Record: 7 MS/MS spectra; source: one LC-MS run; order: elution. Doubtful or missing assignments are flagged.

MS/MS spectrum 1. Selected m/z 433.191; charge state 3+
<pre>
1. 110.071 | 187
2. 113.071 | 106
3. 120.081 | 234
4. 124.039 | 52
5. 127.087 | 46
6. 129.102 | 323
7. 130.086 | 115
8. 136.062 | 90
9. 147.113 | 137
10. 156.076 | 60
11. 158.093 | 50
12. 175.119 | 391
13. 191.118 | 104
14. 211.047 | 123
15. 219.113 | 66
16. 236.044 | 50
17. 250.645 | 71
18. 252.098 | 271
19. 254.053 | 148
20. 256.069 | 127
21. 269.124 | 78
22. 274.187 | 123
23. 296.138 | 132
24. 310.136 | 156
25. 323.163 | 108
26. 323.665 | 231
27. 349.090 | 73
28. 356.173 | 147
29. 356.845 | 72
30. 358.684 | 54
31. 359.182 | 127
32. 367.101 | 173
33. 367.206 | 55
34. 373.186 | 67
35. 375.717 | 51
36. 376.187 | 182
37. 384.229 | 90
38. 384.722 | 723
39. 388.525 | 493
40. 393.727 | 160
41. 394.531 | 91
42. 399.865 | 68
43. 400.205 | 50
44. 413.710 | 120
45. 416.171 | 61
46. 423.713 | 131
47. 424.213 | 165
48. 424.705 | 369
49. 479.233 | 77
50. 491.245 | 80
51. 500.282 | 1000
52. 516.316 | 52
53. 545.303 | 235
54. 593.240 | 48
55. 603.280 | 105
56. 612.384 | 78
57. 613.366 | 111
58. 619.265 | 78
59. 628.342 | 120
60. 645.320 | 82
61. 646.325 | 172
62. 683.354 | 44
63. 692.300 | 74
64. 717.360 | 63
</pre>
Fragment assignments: no assignments
Putative peptide: none found
Neutral mass: 1296.551 Da

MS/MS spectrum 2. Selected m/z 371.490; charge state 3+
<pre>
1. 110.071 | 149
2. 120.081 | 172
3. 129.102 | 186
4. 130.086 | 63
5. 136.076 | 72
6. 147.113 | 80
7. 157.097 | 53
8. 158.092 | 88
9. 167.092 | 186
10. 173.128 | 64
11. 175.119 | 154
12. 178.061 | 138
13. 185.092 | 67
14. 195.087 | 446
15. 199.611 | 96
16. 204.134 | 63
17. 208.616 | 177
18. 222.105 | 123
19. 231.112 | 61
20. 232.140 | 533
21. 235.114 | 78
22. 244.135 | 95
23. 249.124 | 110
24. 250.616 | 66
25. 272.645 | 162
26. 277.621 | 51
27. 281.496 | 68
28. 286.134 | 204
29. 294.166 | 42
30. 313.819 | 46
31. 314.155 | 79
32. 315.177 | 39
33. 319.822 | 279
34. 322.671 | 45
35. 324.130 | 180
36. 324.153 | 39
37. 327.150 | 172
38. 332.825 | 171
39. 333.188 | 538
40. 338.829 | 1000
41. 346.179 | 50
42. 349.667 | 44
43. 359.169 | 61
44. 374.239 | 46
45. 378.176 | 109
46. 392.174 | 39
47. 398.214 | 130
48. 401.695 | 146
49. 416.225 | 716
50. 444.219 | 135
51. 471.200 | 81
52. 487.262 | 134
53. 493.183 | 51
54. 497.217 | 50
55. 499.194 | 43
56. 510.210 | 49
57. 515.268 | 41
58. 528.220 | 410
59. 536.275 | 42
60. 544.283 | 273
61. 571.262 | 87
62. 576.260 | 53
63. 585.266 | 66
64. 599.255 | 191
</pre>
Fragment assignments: y1 at 175.119, y2 at 232.140, y3 at 333.188, b2 at 195.087, b3 at 324.130, b4 at 471.200, b5 at 528.220, b6 at 599.255, y1-NH3 at 158.092, y3-H2O at 315.177, y4-H3PO4 at 416.225, y4-H3PO4++ at 208.616, y5-H3PO4 at 487.262, y5-H3PO4++ at 244.135, y6-H3PO4 at 544.283, y6-H3PO4++ at 272.645, y7-H3PO4++ at 346.179, b5-H2O at 510.210, b8-H3PO4++ at 392.174, a2 at 167.092, a6 at 571.262, prec-H3PO4+++ at 338.829, Imm-H at 110.071, Imm-F at 120.081
Putative peptide: GHEFGAT(ph)TGR [0.80]; or GHEFGATT(ph)GR [0.20]
Source protein: Adenylosuccinate synthetase (purA, Q9HUM6) | Neutral mass: 1111.448 Da

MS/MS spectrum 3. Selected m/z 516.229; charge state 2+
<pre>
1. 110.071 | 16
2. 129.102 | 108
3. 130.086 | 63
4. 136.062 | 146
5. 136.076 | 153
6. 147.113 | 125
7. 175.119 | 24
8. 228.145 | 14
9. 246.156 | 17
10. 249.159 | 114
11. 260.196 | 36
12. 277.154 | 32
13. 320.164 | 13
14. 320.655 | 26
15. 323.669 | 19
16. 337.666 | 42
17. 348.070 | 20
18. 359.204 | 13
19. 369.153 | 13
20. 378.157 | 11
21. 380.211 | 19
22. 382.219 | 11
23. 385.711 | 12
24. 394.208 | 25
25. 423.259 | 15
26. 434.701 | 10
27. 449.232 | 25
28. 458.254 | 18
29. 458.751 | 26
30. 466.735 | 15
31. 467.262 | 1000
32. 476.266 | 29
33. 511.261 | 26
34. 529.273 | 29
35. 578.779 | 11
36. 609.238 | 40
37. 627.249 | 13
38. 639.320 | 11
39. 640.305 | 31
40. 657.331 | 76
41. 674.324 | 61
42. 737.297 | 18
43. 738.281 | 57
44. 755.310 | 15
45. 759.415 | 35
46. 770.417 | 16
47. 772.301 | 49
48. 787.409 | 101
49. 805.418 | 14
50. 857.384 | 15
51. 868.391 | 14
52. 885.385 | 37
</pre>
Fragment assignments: no assignments
Putative peptide: unassigned
Neutral mass: 1030.443 Da

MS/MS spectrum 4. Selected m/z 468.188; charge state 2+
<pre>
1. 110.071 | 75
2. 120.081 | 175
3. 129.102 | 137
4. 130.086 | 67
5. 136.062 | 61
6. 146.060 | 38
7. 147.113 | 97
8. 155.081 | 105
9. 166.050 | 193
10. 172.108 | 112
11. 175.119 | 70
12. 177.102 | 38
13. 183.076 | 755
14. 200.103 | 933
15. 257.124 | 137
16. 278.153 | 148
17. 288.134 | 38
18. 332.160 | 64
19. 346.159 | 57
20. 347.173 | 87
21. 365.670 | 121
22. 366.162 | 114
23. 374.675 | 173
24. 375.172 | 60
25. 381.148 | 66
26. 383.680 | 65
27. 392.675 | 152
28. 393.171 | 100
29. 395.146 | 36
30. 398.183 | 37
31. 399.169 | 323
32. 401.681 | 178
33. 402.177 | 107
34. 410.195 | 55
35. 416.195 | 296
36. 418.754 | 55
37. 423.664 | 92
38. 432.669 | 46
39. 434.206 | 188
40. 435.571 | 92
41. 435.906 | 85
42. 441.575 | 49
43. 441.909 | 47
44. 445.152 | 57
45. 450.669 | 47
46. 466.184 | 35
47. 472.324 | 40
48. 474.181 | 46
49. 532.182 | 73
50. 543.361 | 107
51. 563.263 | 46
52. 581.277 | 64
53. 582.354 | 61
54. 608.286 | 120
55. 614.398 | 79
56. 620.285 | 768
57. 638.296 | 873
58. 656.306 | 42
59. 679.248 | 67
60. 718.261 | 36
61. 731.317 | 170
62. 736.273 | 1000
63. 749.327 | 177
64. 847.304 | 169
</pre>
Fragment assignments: y1 at 147.113, y2 at 278.153, y3 at 445.152, y4 at 532.182, y5 at 679.248, y6 at 736.273, y7++ at 432.669, b2 at 200.103, b3 at 257.124, y1-H2O at 129.102, y1-NH3 at 130.086, y3-H3PO4 at 347.173, y4-H3PO4 at 434.206, y5-H3PO4 at 581.277, y6-H3PO4 at 638.296, y6-H2O at 718.261, y7-NH3 at 847.304, y7-H3PO4++ at 383.680, y7-H2O++ at 423.664, b2-NH3 at 183.076, a2 at 172.108, Imm-F at 120.081
Putative peptide: AQGFSS(ph)MK [0.98]
Source protein: Outer membrane protein OprG (oprG, Q9HWW1) | Neutral mass: 934.361 Da | Residues the ladder does not order: none

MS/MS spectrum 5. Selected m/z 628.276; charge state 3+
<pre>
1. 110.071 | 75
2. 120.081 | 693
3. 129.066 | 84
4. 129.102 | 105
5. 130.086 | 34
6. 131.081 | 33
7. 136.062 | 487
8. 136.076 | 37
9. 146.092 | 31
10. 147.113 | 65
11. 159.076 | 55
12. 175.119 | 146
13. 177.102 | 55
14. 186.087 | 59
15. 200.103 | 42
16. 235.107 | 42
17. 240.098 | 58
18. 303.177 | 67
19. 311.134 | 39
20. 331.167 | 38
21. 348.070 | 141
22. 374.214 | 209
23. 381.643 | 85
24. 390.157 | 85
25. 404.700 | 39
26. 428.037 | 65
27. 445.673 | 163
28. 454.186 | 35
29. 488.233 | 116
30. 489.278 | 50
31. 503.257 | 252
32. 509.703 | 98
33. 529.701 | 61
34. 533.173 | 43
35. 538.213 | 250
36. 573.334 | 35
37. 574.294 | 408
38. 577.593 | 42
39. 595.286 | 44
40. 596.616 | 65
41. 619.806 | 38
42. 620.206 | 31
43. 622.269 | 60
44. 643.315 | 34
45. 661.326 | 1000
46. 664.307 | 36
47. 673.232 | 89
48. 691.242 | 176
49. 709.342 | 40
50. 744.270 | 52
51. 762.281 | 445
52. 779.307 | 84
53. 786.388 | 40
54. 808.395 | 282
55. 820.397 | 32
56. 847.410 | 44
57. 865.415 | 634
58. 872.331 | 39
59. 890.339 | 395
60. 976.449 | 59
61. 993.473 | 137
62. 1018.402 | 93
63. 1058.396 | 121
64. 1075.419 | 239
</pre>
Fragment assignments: y1 at 175.119, y2 at 303.177, y3 at 374.214, y4 at 503.257, y5 at 574.294, y6 at 661.326, y6++ at 331.167, y7 at 808.395, y7++ at 404.700, y8 at 865.415, y9 at 993.473, b4 at 533.173, b5 at 620.206, b6 at 691.242, b7 at 762.281, b7++ at 381.643, b8 at 890.339, b8++ at 445.673, b9 at 1018.402, b9++ at 509.703, b10 at 1075.419, b10++ at 538.213, y6-H2O at 643.315, y8-H2O at 847.410, y9-NH3 at 976.449, y9-H2O++ at 488.233, b6-H2O at 673.232, b7-H3PO4 at 664.307, b7-H2O at 744.270, b8-H2O at 872.331, b10-NH3 at 1058.396, b10-NH3++ at 529.701, prec-H2O+++ at 622.269, int(SA-CO) at 131.081, int(SA) at 159.076, int(QG) at 186.087, int(AQ) at 200.103, int(FS) at 235.107, Imm-H at 110.071, Imm-F at 120.081
Putative peptide: (ac)-SS(ph)VHSAAQQGFSAEAQR [0.50]; or (ac)-S(ph)SVHSAAQQGFSAEAQR [0.45]
Source protein: Methyltransferase type 11 domain-containing protein (PA0558, Q9I5X8) | Neutral mass: 1881.806 Da

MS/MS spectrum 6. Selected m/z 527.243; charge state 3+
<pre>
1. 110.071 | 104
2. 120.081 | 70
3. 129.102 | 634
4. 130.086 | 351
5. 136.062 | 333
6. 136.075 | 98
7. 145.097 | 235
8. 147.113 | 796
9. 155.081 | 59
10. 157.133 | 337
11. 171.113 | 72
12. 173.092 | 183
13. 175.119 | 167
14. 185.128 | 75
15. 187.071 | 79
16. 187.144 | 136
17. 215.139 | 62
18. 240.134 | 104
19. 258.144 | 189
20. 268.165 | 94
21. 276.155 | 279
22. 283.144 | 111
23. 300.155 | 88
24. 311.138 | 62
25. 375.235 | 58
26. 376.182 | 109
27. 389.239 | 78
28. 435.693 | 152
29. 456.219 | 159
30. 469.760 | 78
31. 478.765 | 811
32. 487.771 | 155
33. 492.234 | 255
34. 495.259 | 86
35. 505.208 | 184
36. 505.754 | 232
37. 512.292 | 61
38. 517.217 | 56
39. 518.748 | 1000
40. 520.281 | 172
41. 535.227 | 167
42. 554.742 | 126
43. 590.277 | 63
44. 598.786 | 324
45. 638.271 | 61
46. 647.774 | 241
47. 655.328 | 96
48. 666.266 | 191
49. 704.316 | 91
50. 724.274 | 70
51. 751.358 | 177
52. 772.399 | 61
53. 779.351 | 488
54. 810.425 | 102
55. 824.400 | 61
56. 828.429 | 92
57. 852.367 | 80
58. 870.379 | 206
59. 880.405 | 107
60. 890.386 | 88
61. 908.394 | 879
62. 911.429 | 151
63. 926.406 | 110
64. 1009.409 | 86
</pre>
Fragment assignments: y1 at 175.119, y3 at 375.235, y4 at 512.292, y8 at 1009.409, y8++ at 505.208, y9++ at 554.742, y11++ at 647.774, y12++ at 704.316, b2 at 173.092, y7-H3PO4 at 824.400, y8-H3PO4 at 911.429, y8-H3PO4++ at 456.219, y9-H3PO4++ at 505.754, y11-H3PO4++ at 598.786, y12-H3PO4++ at 655.328, b2-H2O at 155.081, b3-H2O at 268.165, a2 at 145.097, int(LGE) at 300.155, Imm-H at 110.071
Putative peptide: ATLGEVSNS(ph)EHSLR [0.90]; or ATLGEVS(ph)NSEHSLR [0.10]
Source protein: Large ribosomal subunit protein uL2 (rplB, Q9HWD8) | Neutral mass: 1578.707 Da | Residues the ladder does not order: A1-T2, G4-E5, S7-E10, S12-L13

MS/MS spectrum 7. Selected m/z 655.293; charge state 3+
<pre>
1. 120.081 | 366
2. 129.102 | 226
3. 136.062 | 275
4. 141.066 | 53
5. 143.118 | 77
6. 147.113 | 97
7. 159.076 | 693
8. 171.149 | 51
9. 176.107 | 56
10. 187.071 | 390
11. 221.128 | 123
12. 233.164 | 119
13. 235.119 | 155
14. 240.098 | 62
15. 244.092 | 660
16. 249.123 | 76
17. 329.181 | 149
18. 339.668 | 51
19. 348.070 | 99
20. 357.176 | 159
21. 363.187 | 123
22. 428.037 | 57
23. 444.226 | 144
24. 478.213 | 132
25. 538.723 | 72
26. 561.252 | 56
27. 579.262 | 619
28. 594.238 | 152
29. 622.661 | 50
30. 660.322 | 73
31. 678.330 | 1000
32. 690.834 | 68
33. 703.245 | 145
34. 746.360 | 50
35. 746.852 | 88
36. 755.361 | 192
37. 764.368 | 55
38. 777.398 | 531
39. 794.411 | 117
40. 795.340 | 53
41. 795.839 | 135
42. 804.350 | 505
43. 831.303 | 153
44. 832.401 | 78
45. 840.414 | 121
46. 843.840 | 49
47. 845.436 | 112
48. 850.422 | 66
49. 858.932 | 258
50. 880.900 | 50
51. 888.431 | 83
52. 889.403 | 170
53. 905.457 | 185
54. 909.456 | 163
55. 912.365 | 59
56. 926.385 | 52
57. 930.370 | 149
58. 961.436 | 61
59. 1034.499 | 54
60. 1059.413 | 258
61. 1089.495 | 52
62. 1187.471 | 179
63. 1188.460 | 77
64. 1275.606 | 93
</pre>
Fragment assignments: y1 at 147.113, y3 at 363.187, y4 at 478.213, y5 at 579.262, y6 at 678.330, y6++ at 339.668, y7 at 777.398, y8 at 905.457, y9 at 1034.499, y14++ at 804.350, y16++ at 889.403, b2 at 187.071, b3 at 244.092, b4 at 357.176, b9 at 930.370, b10 at 1059.413, b11 at 1187.471, b11++ at 594.238, y1-H2O at 129.102, y5-H2O at 561.252, y6-H2O at 660.322, y8-NH3 at 888.431, y8-H2O++ at 444.226, y12-H3PO4 at 1275.606, y14-H3PO4++ at 755.361, y14-H2O++ at 795.340, y14-NH3++ at 795.839, y16-H3PO4++ at 840.414, b9-H3PO4 at 832.401, b9-H2O at 912.365, b10-H3PO4 at 961.436, b11-H3PO4 at 1089.495, a2 at 159.076, a4 at 329.181, int(PH) at 235.119, int(PHT(ph)SAE) at 703.245
Putative peptide: DAGLPHT(ph)SAEQVVTDSEK [0.80]; or DAGLPHTS(ph)AEQVVTDSEK [0.15]
Source protein: Translation initiation factor IF-2 (infB, Q9HV55) | Neutral mass: 1962.857 Da

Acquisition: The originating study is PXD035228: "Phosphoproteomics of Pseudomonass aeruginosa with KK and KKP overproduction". The sample analysed here came from Pseudomonas aeruginosa PAO1. The sample: strain: PAO1; genotype: overexpression of pfkA-pfkB-pfpC (KKP) from pHERD20T; treatment: L-arabinose induction; medium: LB with ampicillin. Digestion: trypsin. MS2 spectra: HCD, acquired on Q Exactive HF.